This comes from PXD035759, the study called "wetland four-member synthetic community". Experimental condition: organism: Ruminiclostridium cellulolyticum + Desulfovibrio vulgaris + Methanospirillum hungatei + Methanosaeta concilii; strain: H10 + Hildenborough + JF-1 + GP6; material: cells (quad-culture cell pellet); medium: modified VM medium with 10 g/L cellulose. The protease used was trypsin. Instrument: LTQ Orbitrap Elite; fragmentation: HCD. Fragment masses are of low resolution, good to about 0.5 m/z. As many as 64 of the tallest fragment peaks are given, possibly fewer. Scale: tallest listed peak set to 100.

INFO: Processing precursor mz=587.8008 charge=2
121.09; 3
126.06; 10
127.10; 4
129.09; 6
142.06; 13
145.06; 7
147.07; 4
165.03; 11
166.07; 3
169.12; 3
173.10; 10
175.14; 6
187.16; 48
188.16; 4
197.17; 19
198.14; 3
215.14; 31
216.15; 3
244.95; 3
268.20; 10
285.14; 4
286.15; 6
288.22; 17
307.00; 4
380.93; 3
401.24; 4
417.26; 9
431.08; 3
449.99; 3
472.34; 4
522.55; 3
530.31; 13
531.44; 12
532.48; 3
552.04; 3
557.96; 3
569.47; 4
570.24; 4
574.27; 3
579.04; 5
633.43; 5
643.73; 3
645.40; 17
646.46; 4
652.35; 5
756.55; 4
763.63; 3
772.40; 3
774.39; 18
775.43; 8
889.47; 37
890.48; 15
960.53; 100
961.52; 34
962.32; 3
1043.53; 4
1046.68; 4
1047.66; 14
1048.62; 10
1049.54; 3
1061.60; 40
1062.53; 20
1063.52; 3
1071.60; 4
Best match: ITADEDIELR (99%)
Mods: none; Molecular formula: C49H83N13O20; Theoretical neutral mass: 1173.5877 Da; Error: -0.6 ppm; Bond coverage: 8 of 9; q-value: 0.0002; Source protein: ROK family protein (Ccel_0700, B8I7S2); Location: 53-62; Species: Ruminiclostridium cellulolyticum; Neutral mass: 1173.587 Da; Residues the ladder does not order: D6-I7
Peak identities: 175.14 y1 | 187.16 a2 | 197.17 b2-H2O | 215.14 b2 | 268.20 b3-H2O | 286.15 b3 | 288.22 y2 | 401.24 b4 | 417.26 y3 | 530.31 b5 or y4 | 645.40 y5 | 646.46 y5 iso1 | 774.39 y6 | 775.43 y6 iso1 | 889.47 y7 | 890.48 y7 iso1 | 960.53 y8 | 961.52 y8 iso1 | 1043.53 y9-H2O | 1061.60 y9 | 1062.53 y9 iso1